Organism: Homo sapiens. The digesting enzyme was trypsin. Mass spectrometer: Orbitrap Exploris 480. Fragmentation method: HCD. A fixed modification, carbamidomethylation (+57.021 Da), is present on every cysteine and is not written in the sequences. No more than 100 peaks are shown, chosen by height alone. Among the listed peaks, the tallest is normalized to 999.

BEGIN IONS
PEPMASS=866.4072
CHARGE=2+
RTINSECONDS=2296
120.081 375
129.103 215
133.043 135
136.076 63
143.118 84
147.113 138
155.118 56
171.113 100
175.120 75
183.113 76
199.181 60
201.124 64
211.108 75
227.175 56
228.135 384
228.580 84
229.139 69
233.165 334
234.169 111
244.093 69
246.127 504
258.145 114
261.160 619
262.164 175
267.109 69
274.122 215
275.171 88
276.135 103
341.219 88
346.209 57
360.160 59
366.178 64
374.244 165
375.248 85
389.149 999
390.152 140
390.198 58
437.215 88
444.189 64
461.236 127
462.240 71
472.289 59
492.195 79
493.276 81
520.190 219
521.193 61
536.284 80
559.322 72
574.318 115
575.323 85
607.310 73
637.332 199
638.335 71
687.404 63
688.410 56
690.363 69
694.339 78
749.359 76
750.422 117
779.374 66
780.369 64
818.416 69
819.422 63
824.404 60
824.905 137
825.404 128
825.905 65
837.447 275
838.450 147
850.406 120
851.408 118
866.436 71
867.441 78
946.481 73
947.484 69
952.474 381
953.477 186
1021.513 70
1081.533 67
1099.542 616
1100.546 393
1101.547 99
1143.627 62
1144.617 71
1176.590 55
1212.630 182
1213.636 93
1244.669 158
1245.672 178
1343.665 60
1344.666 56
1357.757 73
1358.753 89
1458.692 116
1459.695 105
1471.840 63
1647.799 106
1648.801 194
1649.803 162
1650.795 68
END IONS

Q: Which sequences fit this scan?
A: CLDMIFN(deam)SIGSFQAK
Conf.: confident, 99%

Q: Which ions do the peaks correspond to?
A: 147.113 = y1, 346.209 = y3, 493.276 = y4, 637.332 = y6, 750.422 = y7, 837.447 = y8, 952.474 = y9, 1099.542 = y10, 1212.630 = y11, 1343.665 = y12, 1458.692 = y13, 274.122 = b2, 389.149 = b3, 520.190 = b4, 129.103 = y1-H2O, 201.124 = y2-NH3, 1081.533 = y10-H2O, 133.043 = a1, 246.127 = a2, 492.195 = a4, 143.118 = internal IG-CO, 171.113 = internal IG, 233.165 = internal IF-CO, 258.145 = internal SIG, 261.160 = internal IF, 276.135 = internal FQ, 360.160 = internal LDM, 120.081 = imm. F, 234.169 = internal IF-CO isotope, 262.164 = internal IF isotope, 390.152 = b3 isotope, 521.193 = b4 isotope, 638.335 = y6 isotope, 838.450 = y8 isotope, 953.477 = y9 isotope, 1100.546 = y10 isotope, 1101.547 = y10 2nd isotope, 1213.636 = y11 isotope, 1344.666 = y12 isotope, 1459.695 = y13 isotope

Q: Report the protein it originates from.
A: Kinesin-like protein KIF23 (KIF23, Q02241), residues 135 to 149.

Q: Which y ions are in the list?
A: y1, y3, y4, y6, y7, y8, y9, y10, y11, y12 and y13.

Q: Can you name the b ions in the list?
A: b2, b3 and b4.